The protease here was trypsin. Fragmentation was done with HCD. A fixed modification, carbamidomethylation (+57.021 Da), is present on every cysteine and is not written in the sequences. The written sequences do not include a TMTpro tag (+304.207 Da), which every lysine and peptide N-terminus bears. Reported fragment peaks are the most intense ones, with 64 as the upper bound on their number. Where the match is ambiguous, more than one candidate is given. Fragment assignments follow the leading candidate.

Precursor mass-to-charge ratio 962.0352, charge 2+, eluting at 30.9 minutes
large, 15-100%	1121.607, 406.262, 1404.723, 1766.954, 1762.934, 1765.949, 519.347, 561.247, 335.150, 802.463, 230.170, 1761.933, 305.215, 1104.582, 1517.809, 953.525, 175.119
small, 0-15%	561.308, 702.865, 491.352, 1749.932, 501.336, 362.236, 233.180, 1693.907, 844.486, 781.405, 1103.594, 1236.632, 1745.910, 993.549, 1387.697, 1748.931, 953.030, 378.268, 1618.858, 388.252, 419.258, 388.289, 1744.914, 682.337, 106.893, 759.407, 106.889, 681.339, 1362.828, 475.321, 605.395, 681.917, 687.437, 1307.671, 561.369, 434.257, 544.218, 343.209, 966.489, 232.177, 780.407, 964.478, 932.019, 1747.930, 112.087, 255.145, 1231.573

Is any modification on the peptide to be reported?
Nope.

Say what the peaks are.
112.087 → immonium R-NH3
175.119 → y(1)
305.215 → cleaved tag
335.150 → y(2)
378.268 → a(1)
406.262 → b(1)
491.352 → a(2)
501.336 → b(2)-H2O
519.347 → b(2)
544.218 → y(4)-NH3
561.247 → y(4)
561.308 → y(6)++
561.369 → internal QK
681.917 → b(7)++
687.437 → b(4)
702.865 → y(9)++
759.407 → y(10)++
802.463 → b(5)
844.486 → internal PADQK
953.030 → parent-H2O++
953.525 → parent-NH3++
993.549 → y(5)
1103.594 → y(6)-H2O
1104.582 → y(6)-NH3
1121.607 → y(6)
1236.632 → y(7)
1307.671 → y(8)
1362.828 → b(7)
1387.697 → y(9)-NH3
1404.723 → y(9)
1517.809 → y(10)

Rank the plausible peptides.
TLPADQKPECR (99%)

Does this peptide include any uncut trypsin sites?
None present.